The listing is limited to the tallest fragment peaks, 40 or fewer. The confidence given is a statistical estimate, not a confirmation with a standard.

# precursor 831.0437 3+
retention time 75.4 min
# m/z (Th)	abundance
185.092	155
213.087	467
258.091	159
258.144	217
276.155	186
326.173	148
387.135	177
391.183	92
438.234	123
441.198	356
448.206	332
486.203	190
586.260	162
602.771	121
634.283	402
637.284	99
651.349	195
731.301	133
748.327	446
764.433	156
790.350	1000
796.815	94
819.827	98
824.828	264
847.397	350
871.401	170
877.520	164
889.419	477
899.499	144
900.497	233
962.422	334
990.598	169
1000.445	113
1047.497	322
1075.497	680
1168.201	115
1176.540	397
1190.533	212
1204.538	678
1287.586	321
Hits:
- GFGAGREDVWEPDLDVNWGDEK, probability 99%
Elemental formula: C110H155N29O38 | Error: +0.2 ppm | Cleavages seen: 12 of 21 | Measured neutral mass: 2490.109 Da | Termini: one end was not made by the enzyme
Annotated peaks:
- 790.350: b8
- 1075.497: b10
- 1204.538: b11
- 889.419: b9
- 213.087: int(PD)
- 748.327: y6
- 634.283: y5
- 1176.540: a11
- 441.198: int(PDLD)
- 847.397: y7
- 962.422: y8
- 448.206: y4
- 1047.497: a10
- 1287.586: y11
- 258.144: y2-H2O
- 1190.533: y10
- 276.155: y2
- 871.401: b9-H2O
- 185.092: int(PD-CO)
- 326.173: int(PDL)
- 731.301: y6-NH3
- 602.771: b11 2+
- 391.183: y3

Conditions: Proteomics of empty E. coli prey bdelloplasts left after predation by a Bdellovibrio bacteriovorus mutant lacking the MIDAS adhesin gene bd0875. The aim was to show that predator proteins secreted during failed invasion remain in the dead prey. A single enriched sample was analysed. Experimental condition: organism: Escherichia coli prey with Bdellovibrio bacteriovorus predator; strain: B. bacteriovorus HD100 Δbd0875 on E. coli S17-1; material: empty bdelloplasts enriched by Percoll gradient; genotype: predator deletion of bd0875 (MIDAS adhesin). Proteolytic enzyme: trypsin. Instrument: Q Exactive (fragmentation by HCD).